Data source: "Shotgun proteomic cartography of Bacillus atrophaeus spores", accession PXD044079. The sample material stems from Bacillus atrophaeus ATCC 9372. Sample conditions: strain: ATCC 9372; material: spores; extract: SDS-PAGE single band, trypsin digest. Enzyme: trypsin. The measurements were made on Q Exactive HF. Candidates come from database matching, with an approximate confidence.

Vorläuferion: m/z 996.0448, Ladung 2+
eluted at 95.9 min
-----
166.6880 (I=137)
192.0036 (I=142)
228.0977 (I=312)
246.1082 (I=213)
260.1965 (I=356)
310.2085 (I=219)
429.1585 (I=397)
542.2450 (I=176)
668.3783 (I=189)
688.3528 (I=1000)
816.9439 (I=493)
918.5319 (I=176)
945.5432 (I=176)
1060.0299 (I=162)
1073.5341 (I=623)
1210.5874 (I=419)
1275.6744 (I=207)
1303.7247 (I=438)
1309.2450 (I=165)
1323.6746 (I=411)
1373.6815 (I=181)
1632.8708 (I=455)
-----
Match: STGLPLVLHGGTGIPTDDIK (prob. 90%)
Chemical formula: C88H147N23O29 | Precursor error: +0.8 ppm | Intensity explained: 81% | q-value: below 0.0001 | From protein: Fructose-bisphosphate aldolase (BATR1942_16520, A0ABN3ZGP5) | Neutral mass: 1990.075 Da
Peak labels: b3-H2O at 228.0977, b3 at 246.1082, y2 at 260.1965, PLV internal at 310.2085, PTDD internal at 429.1585, b7 at 668.3783, y6 at 688.3528, y16++ at 816.9439, b9 at 918.5319, y11 at 1073.5341, y12 at 1210.5874, b14 at 1303.7247, y13 at 1323.6746, y16 at 1632.8708